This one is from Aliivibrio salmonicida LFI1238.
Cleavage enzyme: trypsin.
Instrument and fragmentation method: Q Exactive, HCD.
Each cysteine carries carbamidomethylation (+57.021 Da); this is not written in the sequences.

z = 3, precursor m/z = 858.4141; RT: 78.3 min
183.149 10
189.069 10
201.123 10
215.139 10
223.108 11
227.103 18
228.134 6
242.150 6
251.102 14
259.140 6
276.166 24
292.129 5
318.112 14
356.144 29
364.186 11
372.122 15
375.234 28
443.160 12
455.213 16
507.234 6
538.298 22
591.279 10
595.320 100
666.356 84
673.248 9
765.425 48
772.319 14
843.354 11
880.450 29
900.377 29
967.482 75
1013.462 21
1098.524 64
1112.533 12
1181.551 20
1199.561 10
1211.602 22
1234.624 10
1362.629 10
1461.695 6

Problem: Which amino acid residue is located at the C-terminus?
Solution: Arginine, i.e. R.

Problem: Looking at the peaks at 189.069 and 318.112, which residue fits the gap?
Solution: Measured gap 129.043 versus residue mass 129.043: a match to glutamate (E).

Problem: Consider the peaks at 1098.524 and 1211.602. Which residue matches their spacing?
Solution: Peak-to-peak difference 113.078; matches leucine or isoleucine (L/I), residue mass 113.084.

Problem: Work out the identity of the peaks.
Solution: y2 +TR at 276.166, y3 +V at 375.234, y4 +Y at 538.298, y5 +G at 595.320, y6 +A at 666.356, y7 +V at 765.425, y8 +D at 880.450, y9 +S at 967.482, y10 +M at 1098.524, y11 +L at 1211.602, y13 +SY at 1461.695, b2 +MG at 189.069, b3 +E at 318.112, b6 +PEE at 673.248, b7 +V at 772.319, b8 +A at 843.354, b9 +G at 900.377, b10 +L at 1013.462, b11 +V at 1112.533, b12 +S at 1199.561, b13 +Y at 1362.629, y2-NH3 at 259.140, b12-H2O at 1181.551, internal-VT at 201.123, internal-SY-CO at 223.108, internal-EP at 227.103, internal-VAG at 228.134, internal-AGL at 242.150, internal-SY at 251.102, internal-AGY at 292.129, internal-EPE at 356.144, internal-SYL at 364.186, internal-PEEV at 455.213

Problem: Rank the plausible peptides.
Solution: MGEPEEVAGLVSYLMSDVAGYVTR (prob. 0.99)

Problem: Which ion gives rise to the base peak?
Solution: The ion y5 gives the peak at m/z 595.320; it corresponds to the last 5 residues (GYVTR), charge 1+.

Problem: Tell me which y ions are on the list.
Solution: y2, y3, y4, y5, y6, y7, y8, y9, y10, y11 and y13.

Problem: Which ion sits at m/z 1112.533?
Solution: m/z 1112.533 = b11; the first 11 residues (MGEPEEVAGLV), charge 1+.

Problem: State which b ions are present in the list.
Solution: b2, b3, b6, b7, b8, b9, b10, b11, b12 and b13.